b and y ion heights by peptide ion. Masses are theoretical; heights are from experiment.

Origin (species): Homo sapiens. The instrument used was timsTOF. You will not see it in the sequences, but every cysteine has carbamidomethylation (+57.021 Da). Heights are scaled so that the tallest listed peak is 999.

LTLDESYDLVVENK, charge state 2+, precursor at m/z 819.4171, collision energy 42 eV
261.1557 / 465 (y2),
390.1983 / 335 (y3),
443.2500 / 335 (b4),
489.2667 / 999 (y4),
572.2926 / 230 (b5),
588.3351 / 410 (y5),
659.3246 / 174 (b6),
701.4192 / 682 (y6),
816.4462 / 428 (y7),
822.3880 / 130 (b7),
937.4149 / 335 (b8),
979.5095 / 379 (y8),
1050.4990 / 136 (b9),
1066.5415 / 180 (y9),
1195.5841 / 316 (y10),
1248.6359 / 261 (b11),
1310.6111 / 348 (y11)

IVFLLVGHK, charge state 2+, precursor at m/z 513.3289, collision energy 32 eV
360.2282 / 653 (b3),
440.2616 / 598 (y4),
553.3456 / 724 (y5),
666.4297 / 999 (y6),
813.4981 / 582 (y7),
912.5665 / 582 (y8)

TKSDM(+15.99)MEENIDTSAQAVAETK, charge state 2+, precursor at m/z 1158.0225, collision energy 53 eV
377.2031 / 999 (y3),
618.3457 / 608 (y6),
746.4043 / 228 (y7),
817.4414 / 739 (y8),
1005.5211 / 98 (y10),
1233.6321 / 467 (y12),
1476.7177 / 500 (y14)

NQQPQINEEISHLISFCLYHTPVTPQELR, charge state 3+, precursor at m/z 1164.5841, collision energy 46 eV
371.1674 / 999 (b3),
642.3569 / 653 (y5),
709.3628 / 524 (b6),
807.4089 / 415 (y13++),
939.5258 / 148 (y8),
1149.5886 / 950 (y19++)

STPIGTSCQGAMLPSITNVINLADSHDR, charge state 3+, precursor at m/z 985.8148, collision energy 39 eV
399.2238 / 551 (b4),
456.2453 / 987 (b5),
514.2368 / 643 (y4),
570.2938 / 999 (y10++),
629.2638 / 769 (y5),
644.3250 / 769 (b7),
677.8391 / 666 (y12++),
700.3009 / 425 (y6),
826.4235 / 666 (y15++),
927.4279 / 586 (y8),
1012.5151 / 838 (y19++),
1200.0757 / 494 (y22++),
1253.6233 / 597 (y11),
1279.1104 / 976 (y24++),
1384.1787 / 632 (y26++)

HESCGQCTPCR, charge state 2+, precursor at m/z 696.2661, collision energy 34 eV
267.1088 / 999 (b2),
354.1408 / 300 (b3),
432.2024 / 381 (y3),
514.1714 / 587 (b4),
533.2501 / 549 (y4),
693.2807 / 381 (y5),
699.2515 / 131 (b6),
821.3393 / 300 (y6),
859.2822 / 281 (b7),
878.3607 / 431 (y7),
960.3298 / 194 (b8),
1038.3914 / 362 (y8),
1125.4235 / 506 (y9),
1254.4661 / 293 (y10)

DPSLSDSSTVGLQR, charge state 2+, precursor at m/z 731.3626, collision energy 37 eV
213.0870 / 266 (b2),
300.1190 / 500 (b3),
473.2831 / 350 (y4),
500.2351 / 633 (b5),
615.2620 / 708 (b6),
673.3992 / 516 (y6),
760.4312 / 175 (y7),
847.4632 / 791 (y8),
890.3738 / 433 (b9),
962.4902 / 175 (y9),
989.4422 / 549 (b10),
1049.5222 / 999 (y10),
1162.6062 / 191 (y11),
1249.6383 / 316 (y12)

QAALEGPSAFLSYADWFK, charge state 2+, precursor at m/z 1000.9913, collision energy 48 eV
271.1401 / 999 (b3),
595.2875 / 765 (y4),
666.3246 / 419 (y5),
825.4101 / 752 (b9),
829.3879 / 247 (y6),
916.4199 / 579 (y7)

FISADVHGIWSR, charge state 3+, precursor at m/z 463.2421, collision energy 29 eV
262.1510 / 202 (y2),
378.2010 / 399 (y6++),
414.2060 / 114 (b8++),
448.2303 / 554 (y3),
485.2487 / 321 (y8++),
561.3143 / 999 (y4),
564.2833 / 647 (y10++),
618.3358 / 849 (y5),
755.3947 / 761 (y6),
854.4631 / 181 (y7),
969.4901 / 269 (y8),
1127.5592 / 440 (y10)

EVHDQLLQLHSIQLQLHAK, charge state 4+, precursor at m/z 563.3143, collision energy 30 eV
355.2088 / 396 (y3),
366.1772 / 476 (b3),
468.2929 / 500 (y4),
481.2041 / 500 (b4),
587.8382 / 999 (y10++),
596.3515 / 151 (y5),
609.2627 / 602 (b5),
650.8359 / 531 (b11++),
707.3779 / 507 (b12++),
708.4095 / 690 (y12++),
709.4355 / 729 (y6),
722.3468 / 333 (b6),
764.9515 / 174 (y13++),
771.4072 / 460 (b13++),
821.4936 / 626 (y14++),
835.4308 / 404 (b7),
837.4941 / 143 (y7),
1037.6102 / 71 (y9),
1174.6691 / 341 (y10)

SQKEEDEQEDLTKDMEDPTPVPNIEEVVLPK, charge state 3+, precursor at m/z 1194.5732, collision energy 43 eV
602.2780 / 323 (b5),
717.3050 / 635 (b6),
766.4401 / 343 (y14++),
903.8885 / 999 (b15++),
1025.9233 / 94 (b17++),
1124.9735 / 239 (b19++),
1137.6514 / 416 (y10),
1218.4757 / 302 (b10),
1223.0342 / 406 (b21++),
1432.6074 / 364 (b12),
1433.2074 / 759 (y25++)

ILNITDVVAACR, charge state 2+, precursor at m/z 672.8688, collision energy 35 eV
335.1496 / 333 (y2),
341.2183 / 392 (b3),
406.1867 / 414 (y3),
454.3024 / 518 (b4),
477.2238 / 866 (y4),
576.2922 / 259 (y5),
675.3607 / 370 (y6),
769.4454 / 451 (b7),
790.3876 / 429 (y7),
891.4353 / 999 (y8),
1004.5193 / 252 (y9),
1118.5623 / 451 (y10),
1231.6464 / 525 (y11)

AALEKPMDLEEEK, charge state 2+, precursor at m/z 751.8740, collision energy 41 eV
276.1554 / 999 (y2),
385.2082 / 947 (b4),
513.3031 / 659 (b5),
534.2406 / 463 (y4),
647.3246 / 762 (y5),
762.3516 / 227 (y6),
856.4233 / 783 (b8),
990.4448 / 773 (y8),
1098.5499 / 979 (b10),
1118.5398 / 546 (y9),
1360.6665 / 896 (y11)

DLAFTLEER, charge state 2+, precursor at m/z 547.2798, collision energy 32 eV
300.1554 / 694 (b3),
433.2041 / 191 (y3),
546.2882 / 656 (y4),
647.3359 / 999 (y5),
794.4043 / 420 (y6),
865.4414 / 450 (y7)